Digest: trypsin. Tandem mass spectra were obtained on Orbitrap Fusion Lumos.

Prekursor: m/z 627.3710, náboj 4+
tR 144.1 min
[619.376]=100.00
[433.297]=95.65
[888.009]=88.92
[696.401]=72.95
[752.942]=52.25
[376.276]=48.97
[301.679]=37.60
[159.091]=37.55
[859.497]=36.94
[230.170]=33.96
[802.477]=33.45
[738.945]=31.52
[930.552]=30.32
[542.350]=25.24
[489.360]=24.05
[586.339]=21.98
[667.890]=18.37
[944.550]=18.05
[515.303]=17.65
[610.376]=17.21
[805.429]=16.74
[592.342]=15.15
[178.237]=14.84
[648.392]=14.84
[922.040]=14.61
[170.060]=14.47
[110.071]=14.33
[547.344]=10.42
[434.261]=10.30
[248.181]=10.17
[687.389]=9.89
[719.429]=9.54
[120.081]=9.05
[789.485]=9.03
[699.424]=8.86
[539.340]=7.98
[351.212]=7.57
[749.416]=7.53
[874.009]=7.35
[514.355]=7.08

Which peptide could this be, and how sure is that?
#1 (tmt)-GFLTAEEK(tmt)GLVNGLWGK(tmt)	firm

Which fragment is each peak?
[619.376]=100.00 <y(3)>
[433.297]=95.65 <y(2)>
[888.009]=88.92 <b(13)²⁺>
[696.401]=72.95 <b(9)²⁺>
[752.942]=52.25 <b(10)²⁺>
[376.276]=48.97 <y(1)>
[301.679]=37.60 <y(3)-NH3²⁺>
[159.091]=37.55 <imm W>
[859.497]=36.94 <b(12)²⁺>
[230.170]=33.96 <whole tag>
[802.477]=33.45 <b(11)²⁺>
[738.945]=31.52 <unassigned>
[930.552]=30.32 <unassigned>
[542.350]=25.24 <unassigned>
[489.360]=24.05 <unassigned>
[586.339]=21.98 <unassigned>
[667.890]=18.37 <b(8)²⁺>
[944.550]=18.05 <b(14)²⁺>
[515.303]=17.65 <unassigned>
[610.376]=17.21 <unassigned>
[805.429]=16.74 <unassigned>
[592.342]=15.15 <unassigned>
[178.237]=14.84 <unassigned>
[648.392]=14.84 <b(4)>
[922.040]=14.61 <unassigned>
[170.060]=14.47 <unassigned>
[110.071]=14.33 <unassigned>
[547.344]=10.42 <b(3)>
[434.261]=10.30 <b(2)>
[248.181]=10.17 <unassigned>
[687.389]=9.89 <b(9)-H2O²⁺>
[719.429]=9.54 <b(5)>
[120.081]=9.05 <imm F>
[789.485]=9.03 <y(5)>
[699.424]=8.86 <unassigned>
[539.340]=7.98 <unassigned>
[351.212]=7.57 <unassigned>
[749.416]=7.53 <unassigned>
[874.009]=7.35 <unassigned>
[514.355]=7.08 <unassigned>